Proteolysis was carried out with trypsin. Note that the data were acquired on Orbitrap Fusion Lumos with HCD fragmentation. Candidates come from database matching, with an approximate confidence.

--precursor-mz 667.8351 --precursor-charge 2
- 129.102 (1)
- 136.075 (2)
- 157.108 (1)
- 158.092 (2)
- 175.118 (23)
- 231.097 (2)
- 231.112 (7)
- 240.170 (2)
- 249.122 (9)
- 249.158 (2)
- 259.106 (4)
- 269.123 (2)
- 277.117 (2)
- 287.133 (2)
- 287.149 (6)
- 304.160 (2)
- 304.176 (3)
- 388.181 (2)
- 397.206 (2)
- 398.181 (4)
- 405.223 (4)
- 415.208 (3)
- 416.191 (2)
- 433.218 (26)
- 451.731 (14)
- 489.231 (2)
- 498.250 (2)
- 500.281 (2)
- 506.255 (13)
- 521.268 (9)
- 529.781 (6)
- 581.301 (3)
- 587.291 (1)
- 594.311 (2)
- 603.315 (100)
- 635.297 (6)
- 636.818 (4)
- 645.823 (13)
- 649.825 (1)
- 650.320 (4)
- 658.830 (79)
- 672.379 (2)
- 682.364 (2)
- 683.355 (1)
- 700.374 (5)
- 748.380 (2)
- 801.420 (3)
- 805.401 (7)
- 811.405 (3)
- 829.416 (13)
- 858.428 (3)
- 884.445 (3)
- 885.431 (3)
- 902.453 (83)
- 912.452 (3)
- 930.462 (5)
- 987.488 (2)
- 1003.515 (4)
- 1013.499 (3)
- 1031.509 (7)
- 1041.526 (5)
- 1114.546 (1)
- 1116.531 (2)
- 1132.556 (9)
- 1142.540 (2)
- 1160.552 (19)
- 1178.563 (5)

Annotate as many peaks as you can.
m/z 175.118: y1 +R
m/z 304.160: y2 +E
m/z 506.255: y4 +TT
m/z 635.297: y5 +E
m/z 748.380: y6 +I
m/z 805.401: y7 +G
m/z 902.453: y8 +P
m/z 451.731: y8++
m/z 529.781: y9++ +R
m/z 603.315: y10++ +F
m/z 277.117: b2 +EF
m/z 433.218: b3 +R
m/z 587.291: b5 +PG
m/z 700.374: b6 +I
m/z 829.416: b7 +E
m/z 415.208: b7++
m/z 930.462: b8 +T
m/z 1031.509: b9 +T
m/z 1160.552: b10 +E
m/z 157.108: y1-H2O
m/z 158.092: y1-NH3
m/z 287.133: y2-NH3
m/z 388.181: y3-NH3
m/z 489.231: y4-NH3
m/z 884.445: y8-H2O
m/z 885.431: y8-NH3
m/z 1041.526: y9-NH3
m/z 521.268: y9-NH3++
m/z 594.311: y10-H2O++
m/z 259.106: b2-H2O
m/z 416.191: b3-NH3
m/z 682.364: b6-H2O
m/z 811.405: b7-H2O
m/z 912.452: b8-H2O
m/z 1013.499: b9-H2O
m/z 1142.540: b10-H2O
m/z 249.122: a2
m/z 405.223: a3
m/z 672.379: a6
m/z 801.420: a7
m/z 1003.515: a9
m/z 1132.556: a10
m/z 658.830: precursor-H2O++
m/z 231.097: internal-ET
m/z 304.176: internal-FR
m/z 397.206: internal-PGIE
m/z 498.250: internal-PGIET

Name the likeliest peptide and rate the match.
EFRPGIETTER
Conf.: confident, 99%

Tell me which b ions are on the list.
b2, b3, b5, b6, b7, b8, b9 and b10.

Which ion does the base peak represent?
m/z 603.315 is identified as y10++, representing the last 10 residues (FRPGIETTER), charge 2+.

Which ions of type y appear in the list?
y1, y2, y4, y5, y6, y7, y8, y9 and y10.

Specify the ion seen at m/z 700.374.
The ion b6 gives the peak at m/z 700.374; it corresponds to the first 6 residues (EFRPGI), charge 1+.